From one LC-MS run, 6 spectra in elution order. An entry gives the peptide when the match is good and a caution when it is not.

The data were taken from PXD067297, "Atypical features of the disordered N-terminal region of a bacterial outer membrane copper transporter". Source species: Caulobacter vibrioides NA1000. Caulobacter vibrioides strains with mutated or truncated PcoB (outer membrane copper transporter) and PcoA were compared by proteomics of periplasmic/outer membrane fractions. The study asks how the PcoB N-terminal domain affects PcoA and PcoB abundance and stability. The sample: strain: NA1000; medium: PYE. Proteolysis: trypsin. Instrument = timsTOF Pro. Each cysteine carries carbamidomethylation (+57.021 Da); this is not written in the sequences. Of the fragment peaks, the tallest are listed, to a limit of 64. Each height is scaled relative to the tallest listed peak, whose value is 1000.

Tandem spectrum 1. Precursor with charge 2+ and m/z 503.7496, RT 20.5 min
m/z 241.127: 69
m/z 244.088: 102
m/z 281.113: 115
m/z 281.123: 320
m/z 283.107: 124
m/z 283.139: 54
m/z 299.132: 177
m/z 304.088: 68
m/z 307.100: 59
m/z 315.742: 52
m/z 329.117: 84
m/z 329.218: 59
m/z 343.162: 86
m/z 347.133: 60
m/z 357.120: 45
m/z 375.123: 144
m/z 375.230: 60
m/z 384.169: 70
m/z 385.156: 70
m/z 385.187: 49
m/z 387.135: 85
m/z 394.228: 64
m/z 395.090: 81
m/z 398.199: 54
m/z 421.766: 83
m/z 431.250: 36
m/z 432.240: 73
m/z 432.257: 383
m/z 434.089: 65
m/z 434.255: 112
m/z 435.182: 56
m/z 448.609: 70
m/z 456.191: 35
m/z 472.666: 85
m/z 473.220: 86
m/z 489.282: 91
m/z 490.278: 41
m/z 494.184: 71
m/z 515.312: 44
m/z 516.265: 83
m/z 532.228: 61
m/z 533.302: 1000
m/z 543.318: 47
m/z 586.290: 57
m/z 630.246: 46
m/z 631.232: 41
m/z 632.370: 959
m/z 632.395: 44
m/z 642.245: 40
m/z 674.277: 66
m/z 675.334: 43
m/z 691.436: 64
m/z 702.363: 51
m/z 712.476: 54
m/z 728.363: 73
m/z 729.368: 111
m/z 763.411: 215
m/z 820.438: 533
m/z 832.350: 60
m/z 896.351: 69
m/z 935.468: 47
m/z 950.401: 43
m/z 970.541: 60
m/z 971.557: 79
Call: ADGMVTGVTR - confident, 99%
Modified residues: none
Calculated mass: 1005.4913 Da
Peak assignments: 375.230 = y3, 432.257 = y4, 533.302 = y5, 632.370 = y6, 763.411 = y7, 820.438 = y8, 935.468 = y9, 357.120 = b4-H2O, 456.191 = b5-H2O

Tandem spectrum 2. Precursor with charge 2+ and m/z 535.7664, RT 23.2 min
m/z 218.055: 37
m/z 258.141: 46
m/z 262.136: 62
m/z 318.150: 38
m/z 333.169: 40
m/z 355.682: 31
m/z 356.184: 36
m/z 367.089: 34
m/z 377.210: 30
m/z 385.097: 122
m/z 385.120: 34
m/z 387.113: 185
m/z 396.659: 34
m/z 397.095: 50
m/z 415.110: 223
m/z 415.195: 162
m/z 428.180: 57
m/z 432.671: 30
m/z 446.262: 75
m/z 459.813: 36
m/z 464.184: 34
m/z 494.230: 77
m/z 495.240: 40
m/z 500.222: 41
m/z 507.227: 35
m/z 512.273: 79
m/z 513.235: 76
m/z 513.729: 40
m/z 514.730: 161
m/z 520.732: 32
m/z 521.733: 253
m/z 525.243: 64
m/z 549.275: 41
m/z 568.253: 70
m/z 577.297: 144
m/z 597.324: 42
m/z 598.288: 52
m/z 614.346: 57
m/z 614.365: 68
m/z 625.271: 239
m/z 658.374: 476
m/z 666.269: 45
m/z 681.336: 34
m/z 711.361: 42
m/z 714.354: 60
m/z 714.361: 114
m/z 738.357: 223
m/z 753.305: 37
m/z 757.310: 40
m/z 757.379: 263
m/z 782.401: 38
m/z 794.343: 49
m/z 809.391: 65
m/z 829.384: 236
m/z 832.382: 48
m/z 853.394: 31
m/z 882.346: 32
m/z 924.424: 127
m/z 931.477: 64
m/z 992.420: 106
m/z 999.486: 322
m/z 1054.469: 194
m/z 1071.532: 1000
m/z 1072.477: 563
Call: AGIDHMLADK - confident, 99%
Modified residues: none
Calculated mass: 1069.5226 Da
Peak assignments: 262.136 = y2, 333.169 = y3, 446.262 = y4, 577.297 = y5, 714.361 = y6, 829.384 = y7, 415.195 = y7²⁺, 999.486 = y9, 494.230 = b5, 625.271 = b6, 738.357 = b7, 809.391 = b8, 924.424 = b9

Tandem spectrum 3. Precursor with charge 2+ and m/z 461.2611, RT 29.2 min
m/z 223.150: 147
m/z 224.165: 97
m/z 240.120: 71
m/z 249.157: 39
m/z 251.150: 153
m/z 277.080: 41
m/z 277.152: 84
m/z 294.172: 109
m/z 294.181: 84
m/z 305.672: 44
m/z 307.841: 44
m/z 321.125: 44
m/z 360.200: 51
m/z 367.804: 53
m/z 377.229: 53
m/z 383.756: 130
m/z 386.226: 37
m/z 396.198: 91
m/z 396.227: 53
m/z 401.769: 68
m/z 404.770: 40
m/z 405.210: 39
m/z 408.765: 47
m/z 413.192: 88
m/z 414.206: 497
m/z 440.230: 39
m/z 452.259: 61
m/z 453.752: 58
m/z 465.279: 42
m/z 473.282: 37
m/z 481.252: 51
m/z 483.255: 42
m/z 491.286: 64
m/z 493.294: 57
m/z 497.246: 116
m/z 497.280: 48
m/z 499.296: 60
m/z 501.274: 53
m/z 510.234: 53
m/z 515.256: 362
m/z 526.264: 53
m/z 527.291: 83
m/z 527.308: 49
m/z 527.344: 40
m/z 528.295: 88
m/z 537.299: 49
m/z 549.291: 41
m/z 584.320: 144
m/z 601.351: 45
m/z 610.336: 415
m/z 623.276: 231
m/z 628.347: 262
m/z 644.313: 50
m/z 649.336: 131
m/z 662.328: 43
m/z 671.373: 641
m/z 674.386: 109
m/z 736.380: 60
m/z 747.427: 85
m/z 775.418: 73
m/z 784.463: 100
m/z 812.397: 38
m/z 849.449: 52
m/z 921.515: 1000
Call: HLYITFK - confident, 98%
Modified residues: none
Calculated mass: 920.5120 Da
Peak assignments: 294.181 = y2, 671.373 = y5, 784.463 = y6, 251.150 = b2, 414.206 = b3, 527.291 = b4, 628.347 = b5, 775.418 = b6, 277.152 = y2-NH3, 491.286 = y4-NH3, 396.198 = b3-H2O, 610.336 = b5-H2O, 305.672 = b5-H2O²⁺, 386.226 = a3, 452.259 = precursor-H2O²⁺, 921.515 = precursor

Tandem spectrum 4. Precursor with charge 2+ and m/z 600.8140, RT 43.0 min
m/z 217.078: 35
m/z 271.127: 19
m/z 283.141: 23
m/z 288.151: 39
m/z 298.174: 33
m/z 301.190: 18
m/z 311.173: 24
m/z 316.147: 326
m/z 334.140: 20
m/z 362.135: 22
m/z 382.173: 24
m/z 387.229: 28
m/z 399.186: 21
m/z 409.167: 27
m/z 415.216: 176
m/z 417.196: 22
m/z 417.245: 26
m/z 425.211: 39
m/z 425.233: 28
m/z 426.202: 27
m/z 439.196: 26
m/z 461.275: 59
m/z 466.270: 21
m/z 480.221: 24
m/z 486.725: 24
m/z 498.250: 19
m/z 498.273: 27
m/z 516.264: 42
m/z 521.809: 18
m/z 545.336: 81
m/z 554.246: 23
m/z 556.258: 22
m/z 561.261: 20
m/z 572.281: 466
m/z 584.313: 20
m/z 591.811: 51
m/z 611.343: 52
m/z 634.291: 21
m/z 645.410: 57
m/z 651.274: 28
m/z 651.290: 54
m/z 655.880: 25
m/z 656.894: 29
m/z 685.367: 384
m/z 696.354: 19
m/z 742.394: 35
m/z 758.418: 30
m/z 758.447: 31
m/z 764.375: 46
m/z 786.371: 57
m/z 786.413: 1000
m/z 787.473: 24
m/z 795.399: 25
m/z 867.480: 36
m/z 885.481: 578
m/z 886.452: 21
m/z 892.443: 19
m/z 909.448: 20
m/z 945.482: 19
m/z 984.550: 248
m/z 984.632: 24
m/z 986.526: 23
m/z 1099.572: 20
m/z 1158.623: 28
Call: TDVVTLFYSR - confident, 99%
Modified residues: none
Calculated mass: 1199.6186 Da
Peak assignments: 425.211 = y3, 572.281 = y4, 685.367 = y5, 786.413 = y6, 885.481 = y7, 984.550 = y8, 1099.572 = y9, 217.078 = b2, 316.147 = b3, 415.216 = b4, 516.264 = b5, 867.480 = y7-H2O, 498.250 = b5-H2O, 611.343 = b6-H2O, 288.151 = a3, 591.811 = precursor-H2O²⁺, 461.275 = internal-VTLF

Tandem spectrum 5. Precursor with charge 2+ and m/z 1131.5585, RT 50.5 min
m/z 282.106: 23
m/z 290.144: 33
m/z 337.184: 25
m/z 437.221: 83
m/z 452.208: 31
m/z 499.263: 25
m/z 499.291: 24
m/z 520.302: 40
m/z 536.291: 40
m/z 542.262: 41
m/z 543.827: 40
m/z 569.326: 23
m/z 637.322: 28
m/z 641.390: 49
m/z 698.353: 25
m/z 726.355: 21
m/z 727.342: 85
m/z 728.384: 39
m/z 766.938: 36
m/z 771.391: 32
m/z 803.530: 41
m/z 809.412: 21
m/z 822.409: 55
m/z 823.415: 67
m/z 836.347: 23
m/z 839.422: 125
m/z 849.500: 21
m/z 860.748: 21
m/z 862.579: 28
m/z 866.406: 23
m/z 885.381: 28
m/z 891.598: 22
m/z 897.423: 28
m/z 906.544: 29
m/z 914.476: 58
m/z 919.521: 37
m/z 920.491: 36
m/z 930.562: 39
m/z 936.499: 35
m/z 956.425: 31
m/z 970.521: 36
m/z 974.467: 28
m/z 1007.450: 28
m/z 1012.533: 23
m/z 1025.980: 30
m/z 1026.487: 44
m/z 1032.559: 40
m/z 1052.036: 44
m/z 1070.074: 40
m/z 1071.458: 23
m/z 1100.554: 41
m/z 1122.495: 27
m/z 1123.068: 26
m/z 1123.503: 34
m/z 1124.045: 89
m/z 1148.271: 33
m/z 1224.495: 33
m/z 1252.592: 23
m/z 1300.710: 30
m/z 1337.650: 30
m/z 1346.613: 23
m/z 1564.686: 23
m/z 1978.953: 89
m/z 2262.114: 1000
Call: VIAGGANN(+0.98)QLADAMIGQTVFDR - possible, 45%; else VIAGGAN(+0.98)NQLADAMIGQTVFDR - unlikely, 35%; else VIAGGANNQ(+0.98)LADAMIGQTVFDR - unlikely, 5%
These differ only in where the modification sits.
Peak assignments, assuming the first: 290.144 = y2, 437.221 = y3, 536.291 = y4, 637.322 = y5, 822.409 = y7, 1252.592 = y11, 897.423 = y16²⁺, 1978.953 = y19, 698.353 = b8, 1123.068 = precursor-NH3²⁺, 2262.114 = precursor

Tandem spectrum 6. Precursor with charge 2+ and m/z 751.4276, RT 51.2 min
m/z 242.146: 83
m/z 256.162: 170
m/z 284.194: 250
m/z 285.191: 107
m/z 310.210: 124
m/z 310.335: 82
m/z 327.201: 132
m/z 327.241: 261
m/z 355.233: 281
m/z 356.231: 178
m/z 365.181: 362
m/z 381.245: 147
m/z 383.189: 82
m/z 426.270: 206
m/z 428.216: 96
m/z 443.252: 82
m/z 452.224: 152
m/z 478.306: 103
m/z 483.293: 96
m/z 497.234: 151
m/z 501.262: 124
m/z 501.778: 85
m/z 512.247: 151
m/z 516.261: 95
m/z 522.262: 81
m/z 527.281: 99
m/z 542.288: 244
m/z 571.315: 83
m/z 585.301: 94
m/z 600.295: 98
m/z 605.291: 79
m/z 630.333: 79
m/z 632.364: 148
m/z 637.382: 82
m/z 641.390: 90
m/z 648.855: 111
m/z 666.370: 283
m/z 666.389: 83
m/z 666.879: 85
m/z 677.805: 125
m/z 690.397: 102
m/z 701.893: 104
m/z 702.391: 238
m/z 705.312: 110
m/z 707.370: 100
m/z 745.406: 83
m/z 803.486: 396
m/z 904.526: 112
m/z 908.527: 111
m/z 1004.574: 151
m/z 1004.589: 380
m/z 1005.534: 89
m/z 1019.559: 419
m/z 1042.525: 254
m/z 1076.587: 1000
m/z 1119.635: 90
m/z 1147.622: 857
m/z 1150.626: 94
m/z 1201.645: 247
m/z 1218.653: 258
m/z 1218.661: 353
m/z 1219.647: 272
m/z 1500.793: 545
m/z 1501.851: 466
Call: VALAAGDTITDLLTK - confident, 99%
Modified residues: none
Calculated mass: 1500.8399 Da
Peak assignments: 690.397 = y6, 803.486 = y7, 904.526 = y8, 1019.559 = y9, 1076.587 = y10, 1147.622 = y11, 1218.661 = y12, 666.370 = y13²⁺, 701.893 = y14²⁺, 284.194 = b3, 355.233 = b4, 426.270 = b5, 483.293 = b6, 501.778 = y9-NH3²⁺, 1201.645 = y12-NH3, 1501.851 = precursor, 327.201 = internal-ALAA, 443.252 = internal-ITDL